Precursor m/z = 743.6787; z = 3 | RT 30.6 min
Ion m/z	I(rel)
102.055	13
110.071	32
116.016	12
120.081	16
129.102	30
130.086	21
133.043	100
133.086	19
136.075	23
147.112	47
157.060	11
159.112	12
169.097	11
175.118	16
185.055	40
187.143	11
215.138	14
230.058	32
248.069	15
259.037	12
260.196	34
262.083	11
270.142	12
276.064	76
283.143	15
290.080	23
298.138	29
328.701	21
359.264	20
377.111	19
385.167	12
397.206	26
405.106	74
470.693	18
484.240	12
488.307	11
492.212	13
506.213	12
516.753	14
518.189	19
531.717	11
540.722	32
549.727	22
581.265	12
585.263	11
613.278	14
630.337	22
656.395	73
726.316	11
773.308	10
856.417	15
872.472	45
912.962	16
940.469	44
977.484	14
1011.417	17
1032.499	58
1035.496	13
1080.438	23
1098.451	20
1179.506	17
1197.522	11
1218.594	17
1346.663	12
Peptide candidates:
* C[Carbamidomethyl]DELVEHGASVC[Carbamidomethyl]ESPAEVIK (secure, 99%)
Modified residues: carbamidomethylation on C1 and carbamidomethylation on C12 | Theoretical neutral mass: 2228.0089 Da | Precursor error: +2.4 ppm | Share of listed intensity explained: 72% | Backbone bonds with an ion: 14 of 19 | Order not fixed by the main ion series: C1-D2, V5-H7, E13-S14, P15-A16
Labelled peaks: {"102.055": "imm. E", "110.071": "imm. H", "129.102": "y1-H2O", "130.086": "y1-NH3", "133.043": "a1", "147.112": "y1", "169.097": "internal PA", "248.069": "a2", "260.196": "y2", "262.083": "internal C[Carbamidomethyl]E-CO", "276.064": "b2", "290.080": "internal C[Carbamidomethyl]E", "298.138": "internal PAE", "328.701": "y6^2", "359.264": "y3", "377.111": "a3", "385.167": "internal ESPA", "397.206": "internal PAEV", "405.106": "b3", "470.693": "b8^2", "488.307": "y4", "506.213": "b9^2", "516.753": "y9^2", "518.189": "b4", "540.722": "b10-H2O^2", "549.727": "b10^2", "656.395": "y6", "856.417": "y16^2", "872.472": "y8", "912.962": "y17^2", "977.484": "y18^2", "1011.417": "b9", "1032.499": "y9", "1080.438": "b10-H2O", "1098.451": "b10", "1179.506": "b11-H2O", "1197.522": "b11", "1218.594": "y11", "1346.663": "y13"}

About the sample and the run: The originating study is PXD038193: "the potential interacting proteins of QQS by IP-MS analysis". Material from Arabidopsis thaliana was analysed. Sample details: material: anthers; time: flower stage 12-15; genotype: QQS overexpression (35S:QQS-Flag); extract: anti-FLAG immunoprecipitation. The digesting enzyme was trypsin. Instrument used: LTQ. Fragmentation used: HCD.